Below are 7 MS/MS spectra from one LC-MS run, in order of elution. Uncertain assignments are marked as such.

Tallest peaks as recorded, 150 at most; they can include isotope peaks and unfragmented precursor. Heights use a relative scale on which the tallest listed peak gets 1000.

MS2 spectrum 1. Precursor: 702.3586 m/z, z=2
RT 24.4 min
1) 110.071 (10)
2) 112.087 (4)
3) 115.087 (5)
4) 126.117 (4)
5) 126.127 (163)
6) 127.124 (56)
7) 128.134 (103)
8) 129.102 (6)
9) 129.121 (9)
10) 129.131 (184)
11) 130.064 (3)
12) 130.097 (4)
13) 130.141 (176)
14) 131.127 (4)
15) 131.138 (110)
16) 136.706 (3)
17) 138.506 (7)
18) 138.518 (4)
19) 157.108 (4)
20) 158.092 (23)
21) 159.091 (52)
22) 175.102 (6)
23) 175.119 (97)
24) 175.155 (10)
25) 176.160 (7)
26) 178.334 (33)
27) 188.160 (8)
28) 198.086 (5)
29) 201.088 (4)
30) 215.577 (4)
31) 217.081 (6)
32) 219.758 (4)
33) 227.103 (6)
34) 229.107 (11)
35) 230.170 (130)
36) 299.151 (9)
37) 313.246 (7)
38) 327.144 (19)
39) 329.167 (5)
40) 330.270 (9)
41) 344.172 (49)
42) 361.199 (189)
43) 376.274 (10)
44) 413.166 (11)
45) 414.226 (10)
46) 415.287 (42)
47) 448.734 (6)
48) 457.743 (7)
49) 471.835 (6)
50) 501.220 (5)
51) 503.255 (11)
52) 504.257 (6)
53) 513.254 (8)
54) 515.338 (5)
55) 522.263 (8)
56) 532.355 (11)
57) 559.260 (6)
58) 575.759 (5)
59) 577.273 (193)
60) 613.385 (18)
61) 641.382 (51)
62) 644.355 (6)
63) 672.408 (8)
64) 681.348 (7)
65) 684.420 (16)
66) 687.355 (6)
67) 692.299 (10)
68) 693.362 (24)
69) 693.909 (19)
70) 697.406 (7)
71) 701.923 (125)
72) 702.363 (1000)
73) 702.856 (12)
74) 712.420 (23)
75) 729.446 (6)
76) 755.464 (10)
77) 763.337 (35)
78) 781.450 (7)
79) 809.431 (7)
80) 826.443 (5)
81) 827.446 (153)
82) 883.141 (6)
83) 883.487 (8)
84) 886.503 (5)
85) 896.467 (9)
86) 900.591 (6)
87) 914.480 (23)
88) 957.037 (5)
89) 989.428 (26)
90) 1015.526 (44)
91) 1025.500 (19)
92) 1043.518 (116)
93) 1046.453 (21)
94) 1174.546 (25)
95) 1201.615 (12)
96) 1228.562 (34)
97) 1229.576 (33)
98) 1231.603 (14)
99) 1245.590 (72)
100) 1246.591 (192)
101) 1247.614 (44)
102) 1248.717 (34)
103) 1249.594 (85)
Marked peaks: y1 +R = 175.119; y2 +W = 361.199; y4 +SE = 577.273; y5 +D = 692.299; y6 +A = 763.337; y8 +PE = 989.428; y9 +G = 1046.453; b2 +(+229.16)-KG = 415.287; b4 +PE = 641.382; b5 +A = 712.420; b6 +D = 827.446; b6^2 = 414.226; b7 +S = 914.480; b7^2 = 457.743; b8 +E = 1043.518; b8^2 = 522.263; y1-H2O = 157.108; y1-NH3 = 158.092; y2-NH3 = 344.172; y4-H2O = 559.260; b6-H2O = 809.431; b7-H2O = 896.467; b7-H2O^2 = 448.734; b8-H2O^2 = 513.254; a1 = 330.270; a4 = 613.385; a5 = 684.420; a8 = 1015.526; precursor^2 = 702.363; EA internal = 201.088; SE internal = 217.081; PE internal = 227.103; PEAD internal = 413.166; imm. R-NH3 = 112.087; imm. W = 159.091; intact tag = 230.170; reporter = 126.117; reporter = 126.127; reporter = 127.124; reporter = 128.134; reporter = 129.131; reporter = 130.141; reporter = 131.138
Proposed peptide: (+229.16)-KGPEADSEWR
Confidence in the match: 85%
Other contenders: K(+229.16)GPEADSEWR (confidence 5%)

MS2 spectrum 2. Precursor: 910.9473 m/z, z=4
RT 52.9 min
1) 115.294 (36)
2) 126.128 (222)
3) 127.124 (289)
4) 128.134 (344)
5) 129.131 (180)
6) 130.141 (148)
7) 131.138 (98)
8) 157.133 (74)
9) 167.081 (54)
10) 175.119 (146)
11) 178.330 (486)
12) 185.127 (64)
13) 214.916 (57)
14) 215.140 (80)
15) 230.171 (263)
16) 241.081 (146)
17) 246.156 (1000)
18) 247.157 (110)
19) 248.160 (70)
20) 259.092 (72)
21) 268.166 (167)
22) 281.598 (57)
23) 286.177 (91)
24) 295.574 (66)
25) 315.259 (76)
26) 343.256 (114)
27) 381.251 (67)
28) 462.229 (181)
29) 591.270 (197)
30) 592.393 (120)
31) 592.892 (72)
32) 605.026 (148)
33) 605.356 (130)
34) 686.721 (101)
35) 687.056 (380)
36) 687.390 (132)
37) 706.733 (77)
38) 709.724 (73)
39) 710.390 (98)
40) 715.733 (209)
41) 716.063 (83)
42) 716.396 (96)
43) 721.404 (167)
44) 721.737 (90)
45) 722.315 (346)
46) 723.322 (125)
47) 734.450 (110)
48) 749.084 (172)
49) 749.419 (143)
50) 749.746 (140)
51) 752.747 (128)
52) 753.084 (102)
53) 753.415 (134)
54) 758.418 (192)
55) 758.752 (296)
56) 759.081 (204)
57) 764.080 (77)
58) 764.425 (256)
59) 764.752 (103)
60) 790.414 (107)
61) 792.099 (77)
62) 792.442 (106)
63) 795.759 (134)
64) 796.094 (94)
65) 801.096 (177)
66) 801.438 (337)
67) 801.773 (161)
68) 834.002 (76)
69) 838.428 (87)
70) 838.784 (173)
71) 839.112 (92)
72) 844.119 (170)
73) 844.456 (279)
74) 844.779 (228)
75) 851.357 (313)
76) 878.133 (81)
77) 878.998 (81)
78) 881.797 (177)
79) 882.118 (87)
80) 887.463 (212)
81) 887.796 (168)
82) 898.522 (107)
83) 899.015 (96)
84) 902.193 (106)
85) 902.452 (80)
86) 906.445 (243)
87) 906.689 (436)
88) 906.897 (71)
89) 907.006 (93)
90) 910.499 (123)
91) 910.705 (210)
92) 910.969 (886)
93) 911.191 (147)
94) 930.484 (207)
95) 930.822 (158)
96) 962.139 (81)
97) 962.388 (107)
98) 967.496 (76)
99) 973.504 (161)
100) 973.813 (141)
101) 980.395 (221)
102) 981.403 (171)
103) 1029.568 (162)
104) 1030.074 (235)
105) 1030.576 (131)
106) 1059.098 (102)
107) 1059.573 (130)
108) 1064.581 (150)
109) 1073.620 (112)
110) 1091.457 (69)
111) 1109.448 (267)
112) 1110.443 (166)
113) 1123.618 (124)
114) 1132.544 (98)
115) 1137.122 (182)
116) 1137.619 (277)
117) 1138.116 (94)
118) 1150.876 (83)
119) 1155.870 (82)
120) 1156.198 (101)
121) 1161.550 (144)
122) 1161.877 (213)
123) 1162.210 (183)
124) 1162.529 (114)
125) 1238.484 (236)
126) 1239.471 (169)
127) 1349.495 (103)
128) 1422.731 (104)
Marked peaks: y1 +R = 175.119; y2 +A = 246.156; y4 +TD = 462.229; y5 +E = 591.270; y6 +M = 722.315; y7 +E = 851.357; y8 +E = 980.395; y9 +E = 1109.448; y10 +E = 1238.484; b1 +(+229.16)-I = 343.256; b6^2 = 592.393; b11^3 = 605.026; b13^2 +MN = 1029.568; b13^3 = 686.721; b14^3 +S = 715.733; b15^2 +Q = 1137.122; b15^3 = 758.418; b16^3 +Q = 801.096; b17^3 +E = 844.119; y8-H2O = 962.388; y11-NH3 = 1349.495; b10-NH3^2 = 834.002; b11-NH3^2 = 898.522; b14-NH3^2 = 1064.581; a1 = 315.259; intact tag = 230.171; reporter = 126.128; reporter = 127.124; reporter = 128.134; reporter = 129.131; reporter = 130.141; reporter = 131.138; y2 iso1 = 247.157; b6^2 iso1 = 592.892; b11^3 iso1 = 605.356; b13^3 iso1 = 687.056; b13^3 iso2 = 687.390; b14^3 iso1 = 716.063; b14^3 iso2 = 716.396; y6 iso1 = 723.322; b15^3 iso1 = 758.752; b15^3 iso2 = 759.081; b17^3 iso1 = 844.456; b11-NH3^2 iso1 = 899.015; y8 iso1 = 981.403; b13^2 iso1 = 1030.074; b13^2 iso2 = 1030.576; y9 iso1 = 1110.443; b15^2 iso1 = 1137.619; b15^2 iso2 = 1138.116
Proposed peptide: (+229.16)-ILQLK(+229.16)ESRQEEMNSQQEEEEMETDAR with an M+2 precursor
Confidence in the match: 95%
Other contenders: nothing close

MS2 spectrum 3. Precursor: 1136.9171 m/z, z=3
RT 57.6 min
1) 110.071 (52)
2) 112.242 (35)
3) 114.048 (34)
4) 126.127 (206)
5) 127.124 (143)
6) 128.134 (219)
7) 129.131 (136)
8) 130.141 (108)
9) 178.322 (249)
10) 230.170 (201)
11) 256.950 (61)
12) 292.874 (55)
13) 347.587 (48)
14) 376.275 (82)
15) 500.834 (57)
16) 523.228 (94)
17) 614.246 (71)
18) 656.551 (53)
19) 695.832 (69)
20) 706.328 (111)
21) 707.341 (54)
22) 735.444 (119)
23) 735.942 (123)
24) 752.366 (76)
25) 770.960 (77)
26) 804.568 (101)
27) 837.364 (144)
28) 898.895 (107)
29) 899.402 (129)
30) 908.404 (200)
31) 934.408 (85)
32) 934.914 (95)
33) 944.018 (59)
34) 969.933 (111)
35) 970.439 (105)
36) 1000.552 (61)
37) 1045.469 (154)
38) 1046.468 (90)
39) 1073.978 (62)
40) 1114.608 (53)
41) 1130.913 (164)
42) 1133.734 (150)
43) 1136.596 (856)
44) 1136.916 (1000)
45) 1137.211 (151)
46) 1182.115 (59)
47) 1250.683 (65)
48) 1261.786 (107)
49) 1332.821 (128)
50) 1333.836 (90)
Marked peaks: y1 +K(+229.16) = 376.275; y3 +AK(+229.16) = 804.568; y6 +TEV = 1133.734; y7 +Q = 1261.786; y8 +A = 1332.821; y9^2 +H = 735.444; y10^2 +A = 770.960; y13^2 +C(+57.02)DA = 944.018; y14^2 +L = 1000.552; y18^2 = 1250.683; b4 = 706.328; b5 +M = 837.364; b6 +A = 908.404; b7 +H = 1045.469; b13^2 = 898.895; b14^2 +A = 934.408; b15^2 +A = 969.933; b17^2 +HA = 1073.978; b11-H2O^2 = 752.366; precursor-NH3^3 = 1130.913; imm. H = 110.071; intact tag = 230.170; reporter = 126.127; reporter = 127.124; reporter = 128.134; reporter = 129.131; reporter = 130.141; y9^2 iso1 = 735.942; b13^2 iso1 = 899.402; b14^2 iso1 = 934.914; b15^2 iso1 = 970.439; b7 iso1 = 1046.468
Proposed peptide: (+229.16)-SEMEMAHLYSLC(+57.02)DAAHAQTEVAK(+229.16)K(+229.16) with an M+1 precursor
Confidence in the match: 99%
Other contenders: nothing close

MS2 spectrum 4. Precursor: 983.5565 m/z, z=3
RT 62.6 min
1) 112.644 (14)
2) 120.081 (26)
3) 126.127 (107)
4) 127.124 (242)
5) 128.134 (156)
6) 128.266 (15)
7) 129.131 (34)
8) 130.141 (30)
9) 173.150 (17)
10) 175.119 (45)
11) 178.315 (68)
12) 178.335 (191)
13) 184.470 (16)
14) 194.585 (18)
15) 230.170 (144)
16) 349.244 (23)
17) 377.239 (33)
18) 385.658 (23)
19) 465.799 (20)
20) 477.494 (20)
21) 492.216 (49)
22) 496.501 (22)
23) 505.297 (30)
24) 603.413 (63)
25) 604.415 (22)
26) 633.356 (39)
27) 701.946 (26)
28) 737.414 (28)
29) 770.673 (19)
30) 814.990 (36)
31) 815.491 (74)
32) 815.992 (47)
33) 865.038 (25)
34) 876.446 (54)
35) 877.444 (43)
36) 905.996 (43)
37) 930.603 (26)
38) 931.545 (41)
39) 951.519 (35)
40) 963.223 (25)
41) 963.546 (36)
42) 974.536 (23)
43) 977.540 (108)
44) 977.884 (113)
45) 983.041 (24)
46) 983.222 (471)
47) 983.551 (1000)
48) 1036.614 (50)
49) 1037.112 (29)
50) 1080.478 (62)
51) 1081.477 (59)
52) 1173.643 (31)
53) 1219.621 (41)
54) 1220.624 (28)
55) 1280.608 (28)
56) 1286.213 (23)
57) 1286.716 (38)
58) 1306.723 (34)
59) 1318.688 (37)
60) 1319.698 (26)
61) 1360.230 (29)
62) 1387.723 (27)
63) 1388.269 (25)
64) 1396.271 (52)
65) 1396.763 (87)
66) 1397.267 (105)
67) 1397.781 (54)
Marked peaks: y1 +R = 175.119; y3 +K(+229.16)A = 603.413; y6 +LVD = 930.603; y6^2 = 465.799; y8^2 +K(+229.16)D = 701.946; y10^2 +PE = 814.990; b1 +(+229.16)-F = 377.239; b3 +GA = 505.297; b4 +Q = 633.356; b6 +QD = 876.446; b9 +TIE = 1219.621; b10 +V = 1318.688; b13^2 +PEK(+229.16) = 951.519; a1 = 349.244; imm. F = 120.081; intact tag = 230.170; reporter = 126.127; reporter = 127.124; reporter = 128.134; reporter = 129.131; reporter = 130.141; y3 iso1 = 604.415; y10^2 iso1 = 815.491; y10^2 iso2 = 815.992; b6 iso1 = 877.444; b9 iso1 = 1220.624; b10 iso1 = 1319.698
Proposed peptide: (+229.16)-FGAQQDTIEVPEK(+229.16)DLVDK(+229.16)AR with an M+2 precursor
Confidence in the match: 99%
Other contenders: nothing close

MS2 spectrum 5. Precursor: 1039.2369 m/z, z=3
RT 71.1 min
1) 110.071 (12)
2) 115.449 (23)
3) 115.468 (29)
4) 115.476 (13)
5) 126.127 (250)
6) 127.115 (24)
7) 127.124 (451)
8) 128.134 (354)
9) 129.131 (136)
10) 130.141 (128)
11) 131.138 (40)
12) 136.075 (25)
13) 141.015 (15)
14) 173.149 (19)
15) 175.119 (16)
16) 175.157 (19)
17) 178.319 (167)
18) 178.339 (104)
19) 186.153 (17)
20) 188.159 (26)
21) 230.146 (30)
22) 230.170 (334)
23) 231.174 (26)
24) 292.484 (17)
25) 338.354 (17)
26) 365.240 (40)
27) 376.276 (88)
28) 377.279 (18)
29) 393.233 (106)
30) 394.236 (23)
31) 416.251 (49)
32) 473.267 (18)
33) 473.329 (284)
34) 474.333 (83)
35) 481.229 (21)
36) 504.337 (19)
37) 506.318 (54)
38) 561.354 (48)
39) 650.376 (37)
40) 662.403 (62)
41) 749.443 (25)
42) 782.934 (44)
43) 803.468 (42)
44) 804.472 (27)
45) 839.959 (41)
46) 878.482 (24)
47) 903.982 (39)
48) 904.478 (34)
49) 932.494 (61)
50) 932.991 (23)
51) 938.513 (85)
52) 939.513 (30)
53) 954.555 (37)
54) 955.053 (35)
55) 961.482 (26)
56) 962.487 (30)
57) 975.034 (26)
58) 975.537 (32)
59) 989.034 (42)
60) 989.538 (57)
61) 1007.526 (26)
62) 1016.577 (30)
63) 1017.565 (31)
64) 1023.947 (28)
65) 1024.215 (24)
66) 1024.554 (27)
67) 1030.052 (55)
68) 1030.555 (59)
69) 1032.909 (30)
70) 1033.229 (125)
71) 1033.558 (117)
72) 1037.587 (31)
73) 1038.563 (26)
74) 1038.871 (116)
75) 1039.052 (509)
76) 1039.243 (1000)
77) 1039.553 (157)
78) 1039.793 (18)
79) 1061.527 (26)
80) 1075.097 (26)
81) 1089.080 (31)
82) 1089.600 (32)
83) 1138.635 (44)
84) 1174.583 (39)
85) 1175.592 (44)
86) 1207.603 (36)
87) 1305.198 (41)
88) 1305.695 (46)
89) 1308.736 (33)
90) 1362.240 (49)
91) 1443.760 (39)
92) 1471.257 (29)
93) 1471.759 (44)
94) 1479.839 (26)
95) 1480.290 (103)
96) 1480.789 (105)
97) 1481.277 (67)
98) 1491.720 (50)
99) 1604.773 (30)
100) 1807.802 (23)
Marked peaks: y1 +K(+229.16) = 376.276; y2 +Q = 504.337; y3 +G = 561.354; y4 +T = 662.403; y6 +FE = 938.513; y7 +V = 1037.587; y8 +T = 1138.635; y10 +GL = 1308.736; y13^2 +K(+229.16)NQ = 954.555; y20^2 = 1305.198; b1 +(+229.16)-Y = 393.233; b2 +I = 506.318; b4 +GS = 650.376; b5 +V = 749.443; b6 +E = 878.482; b7 +E = 1007.526; b9 +AE = 1207.603; b10^2 +K(+229.16) = 782.934; b11^2 +N = 839.959; b12^2 +Q = 903.982; b13^2 +G = 932.494; b14^2 +L = 989.034; b16^2 +TV = 1089.080; a1 = 365.240; precursor-H2O^3 = 1032.909; precursor-NH3^3 = 1033.229; imm. Y = 136.075; intact tag = 230.170; reporter = 126.127; reporter = 127.124; reporter = 128.134; reporter = 129.131; reporter = 130.141; reporter = 131.138; intact tag iso1 = 231.174; y1 iso1 = 377.279; b1 iso1 = 394.236; b12^2 iso1 = 904.478; b13^2 iso1 = 932.991; y6 iso1 = 939.513; y13^2 iso1 = 955.053; b14^2 iso1 = 989.538; precursor-NH3^3 iso1 = 1033.558; y20^2 iso1 = 1305.695
Proposed peptide: (+229.16)-YIGSVEEAEK(+229.16)NQGLTVFETGQK(+229.16) with an M+1 precursor
Confidence in the match: 99%
Other contenders: nothing close

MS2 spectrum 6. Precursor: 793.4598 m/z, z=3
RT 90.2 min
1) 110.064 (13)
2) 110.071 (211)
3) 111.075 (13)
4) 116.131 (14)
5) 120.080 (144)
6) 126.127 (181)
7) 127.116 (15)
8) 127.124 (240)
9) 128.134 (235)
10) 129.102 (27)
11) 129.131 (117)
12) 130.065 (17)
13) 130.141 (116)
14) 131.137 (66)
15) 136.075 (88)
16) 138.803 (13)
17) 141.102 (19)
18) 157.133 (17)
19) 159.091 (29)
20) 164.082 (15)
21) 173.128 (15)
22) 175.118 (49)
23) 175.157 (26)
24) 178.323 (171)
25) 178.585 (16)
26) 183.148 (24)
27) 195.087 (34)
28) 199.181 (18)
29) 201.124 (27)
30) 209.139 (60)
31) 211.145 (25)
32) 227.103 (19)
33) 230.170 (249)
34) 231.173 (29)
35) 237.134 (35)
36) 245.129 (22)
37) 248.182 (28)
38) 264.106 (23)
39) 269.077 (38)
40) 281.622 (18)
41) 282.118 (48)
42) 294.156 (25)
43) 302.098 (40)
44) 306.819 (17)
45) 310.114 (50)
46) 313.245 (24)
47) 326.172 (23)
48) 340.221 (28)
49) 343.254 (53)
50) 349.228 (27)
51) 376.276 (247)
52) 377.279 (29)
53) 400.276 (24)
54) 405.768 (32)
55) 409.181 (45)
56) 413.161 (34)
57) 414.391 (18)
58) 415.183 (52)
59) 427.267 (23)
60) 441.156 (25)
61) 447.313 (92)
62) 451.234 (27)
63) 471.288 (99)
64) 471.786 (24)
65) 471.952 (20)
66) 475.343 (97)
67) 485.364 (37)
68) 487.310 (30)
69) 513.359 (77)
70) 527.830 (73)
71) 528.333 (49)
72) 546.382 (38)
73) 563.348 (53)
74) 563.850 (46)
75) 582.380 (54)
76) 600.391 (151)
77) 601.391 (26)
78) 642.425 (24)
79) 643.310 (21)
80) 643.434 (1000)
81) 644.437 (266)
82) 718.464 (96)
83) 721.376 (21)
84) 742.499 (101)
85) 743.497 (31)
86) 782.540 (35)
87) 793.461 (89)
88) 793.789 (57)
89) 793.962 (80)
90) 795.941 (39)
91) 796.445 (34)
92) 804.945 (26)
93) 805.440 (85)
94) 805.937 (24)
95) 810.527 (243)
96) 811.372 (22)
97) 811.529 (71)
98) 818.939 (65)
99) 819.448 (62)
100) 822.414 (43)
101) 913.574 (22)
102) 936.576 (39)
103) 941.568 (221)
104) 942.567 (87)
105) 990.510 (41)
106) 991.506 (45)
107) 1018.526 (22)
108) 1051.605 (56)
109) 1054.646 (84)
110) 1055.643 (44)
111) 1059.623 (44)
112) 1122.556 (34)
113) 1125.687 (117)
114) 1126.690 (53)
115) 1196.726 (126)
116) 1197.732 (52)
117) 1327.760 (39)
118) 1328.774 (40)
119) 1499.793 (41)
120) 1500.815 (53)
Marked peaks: y1 +K(+229.16) = 376.276; y2 +V = 475.343; y3 +A = 546.382; y4 +P = 643.434; y5 +V = 742.499; y7 +GH = 936.576; y8 +N(+0.98) = 1051.605; b1 +(+229.16)-L = 343.254; b2 +G = 400.276; b3 +I = 513.359; b4 +S = 600.391; b6 +PL = 810.527; b7 +M = 941.568; b8 +L = 1054.646; b9 +A = 1125.687; b10 +A = 1196.726; b11 +M = 1327.760; b13 +N(+0.98)G = 1499.793; b14^2 +H = 818.939; b4-H2O = 582.380; a3 = 485.364; a7 = 913.574; precursor^3 = 793.461; IS-CO internal = 173.128; PL-CO internal = 183.148; GH internal = 195.087; IS internal = 201.124; HV-CO internal = 209.139; PL internal = 211.145; HV internal = 237.134; GHV internal = 294.156; N(+0.98)GH internal = 310.114; N(+0.98)GHV internal = 409.181; MN(+0.98)GH internal = 441.156; imm. H = 110.071; intact tag = 230.170; reporter = 126.127; reporter = 127.124; reporter = 128.134; reporter = 129.131; reporter = 130.141; reporter = 131.137; imm. H iso1 = 111.075; intact tag iso1 = 231.173; y1 iso1 = 377.279; b4 iso1 = 601.391; y4 iso1 = 644.437; y5 iso1 = 743.497; precursor^3 iso1 = 793.789; b6 iso1 = 811.529; b14^2 iso1 = 819.448; b7 iso1 = 942.567; b8 iso1 = 1055.643; b9 iso1 = 1126.690; b10 iso1 = 1197.732; b11 iso1 = 1328.774
Proposed peptide: (+229.16)-LGISPLMLAAMN(+0.98)GHVPAVK(+229.16)
Confidence in the match: 98%
Other contenders: nothing close

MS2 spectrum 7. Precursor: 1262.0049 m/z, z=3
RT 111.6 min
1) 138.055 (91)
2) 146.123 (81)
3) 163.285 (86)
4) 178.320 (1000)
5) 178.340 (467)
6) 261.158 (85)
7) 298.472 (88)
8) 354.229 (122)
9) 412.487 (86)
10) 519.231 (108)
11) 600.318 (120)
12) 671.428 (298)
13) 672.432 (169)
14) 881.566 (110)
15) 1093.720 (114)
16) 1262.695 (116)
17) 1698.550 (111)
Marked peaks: y4 = 600.318; b4 = 671.428; b6 +PL = 881.566; b8 +VI = 1093.720; b4 iso1 = 672.432
Proposed peptide: (+229.16)-IQSIPLVIGQFLEAVDQNTAIVGSTTGSN(+0.98)YYVR
Confidence in the match: 40%
Other contenders: (+229.16)-IQSIPLVIGQFLEAVDQN(+0.98)TAIVGSTTGSNYYVR (confidence 10%)

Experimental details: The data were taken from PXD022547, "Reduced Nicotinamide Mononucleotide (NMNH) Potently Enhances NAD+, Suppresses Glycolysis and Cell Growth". In terms of species, the sample is from Homo sapiens. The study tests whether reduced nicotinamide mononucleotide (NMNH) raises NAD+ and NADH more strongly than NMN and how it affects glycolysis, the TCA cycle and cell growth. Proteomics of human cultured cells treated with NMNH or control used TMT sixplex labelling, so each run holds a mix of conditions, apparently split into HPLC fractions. Sample conditions: material: cultured cells. The protein sample was treated with trypsin for digestion. Spectra from Orbitrap Fusion Lumos, fragmentation method HCD.